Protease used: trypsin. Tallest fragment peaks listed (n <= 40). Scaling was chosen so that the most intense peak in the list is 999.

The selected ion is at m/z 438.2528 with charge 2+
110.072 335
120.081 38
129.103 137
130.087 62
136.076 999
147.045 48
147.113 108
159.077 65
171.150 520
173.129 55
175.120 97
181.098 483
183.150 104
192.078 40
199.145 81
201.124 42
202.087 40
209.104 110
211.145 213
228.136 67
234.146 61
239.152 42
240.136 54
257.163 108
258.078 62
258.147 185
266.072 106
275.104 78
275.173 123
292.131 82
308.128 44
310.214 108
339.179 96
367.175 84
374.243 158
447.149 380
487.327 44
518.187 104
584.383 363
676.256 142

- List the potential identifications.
  YQPLVQK, near certain

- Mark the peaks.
  - 129.103: y1-H2O
- 130.087: y1-NH3
- 136.076: imm(Y)
- 147.113: y1
- 257.163: y2-H2O
- 258.147: y2-NH3
- 275.104: b2-NH3
- 275.173: y2
- 292.131: b2
- 310.214: internal-PLV
- 374.243: y3
- 487.327: y4
- 584.383: y5

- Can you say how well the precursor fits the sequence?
  -0.2 ppm, based on a calculated m/z of 438.2529.